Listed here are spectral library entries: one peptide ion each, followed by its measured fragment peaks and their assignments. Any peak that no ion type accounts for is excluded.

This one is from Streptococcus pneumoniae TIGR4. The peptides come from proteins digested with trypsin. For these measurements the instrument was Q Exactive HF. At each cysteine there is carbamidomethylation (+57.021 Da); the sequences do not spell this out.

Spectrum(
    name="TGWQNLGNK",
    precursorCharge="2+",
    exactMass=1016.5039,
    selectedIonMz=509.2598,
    mz_array=np.array([74.06,86.10,101.07,129.10,130.09,131.08,159.09,318.18,431.25,545.30,656.33,673.35]),
    intensity_array=np.array([15,19,12,62,9,10,100,21,18,13,18,16]),
    ann=["a1","imm(L/I)","imm(Q)","y1-18","y1-17","a2","imm(W)","y3","y4","y5","y6-17","y6"]
)
Certainty: 99%

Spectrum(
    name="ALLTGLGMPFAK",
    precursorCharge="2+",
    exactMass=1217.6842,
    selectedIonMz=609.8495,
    mz_array=np.array([86.10,104.05,120.08,129.10,130.09,147.11,157.13,185.13,187.14,197.13,200.14,215.14,217.13,218.15,228.14,245.13,254.15,272.16,298.21,316.17,365.22,399.25,438.27,444.26,456.28,462.27,593.31,650.33,763.42,820.44,921.49]),
    intensity_array=np.array([84,2,2,6,3,6,86,76,12,5,3,15,10,21,4,10,6,5,9,18,6,3,4,4,3,100,6,27,9,27,18]),
    ann=["imm(L/I)","imm(M)","imm(F)","y1-18","y1-17","y1","a2","b2","internal-LT-28","internal-LT-18","y2-18","internal-LT","internal-PF-28","y2","internal-GLG","internal-PF","internal-LTG-18","internal-LTG","b3","internal-PFA","y3","b4","b5-18","y4-18","b5","y4","y5","y6","y7","y8","y9"]
)
Certainty: 99%

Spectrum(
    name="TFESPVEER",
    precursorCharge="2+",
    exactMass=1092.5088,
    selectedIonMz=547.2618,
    mz_array=np.array([120.08,175.12,201.12,221.13,229.12,249.12,304.16,629.33,716.36]),
    intensity_array=np.array([19,14,8,100,7,26,13,21,25]),
    ann=["imm(F)","y1","internal-VE-28","a2","internal-VE","b2","y2","y5","y6"]
)
Certainty: 99%

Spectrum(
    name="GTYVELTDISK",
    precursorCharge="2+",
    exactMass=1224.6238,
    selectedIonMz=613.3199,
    mz_array=np.array([86.10,129.10,136.08,147.11,229.12,234.14,304.13,330.17,347.22,563.29,676.39,805.42,904.50]),
    intensity_array=np.array([26,15,100,16,7,16,29,9,8,8,11,21,14]),
    ann=["imm(L/I)","y1-18","imm(Y)","y1","internal-VE","y2","b3-18","internal-LTD","y3","y5","y6","y7","y8"]
)
Certainty: 99%

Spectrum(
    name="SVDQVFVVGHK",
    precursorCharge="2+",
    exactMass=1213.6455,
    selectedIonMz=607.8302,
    mz_array=np.array([84.08,101.07,110.07,120.08,159.11,187.11,195.09,244.09,284.17,341.19,343.16,440.25,539.32,686.39,785.47,1028.55]),
    intensity_array=np.array([7,7,12,11,100,33,9,32,12,26,9,22,12,26,9,8]),
    ann=["imm(K-17)","imm(Q)","imm(H)","imm(F)","a2","b2","internal-GH","internal-DQ","y2","y3","internal-VDQ","y4","y5","y6","y7","y9"]
)
Certainty: 99%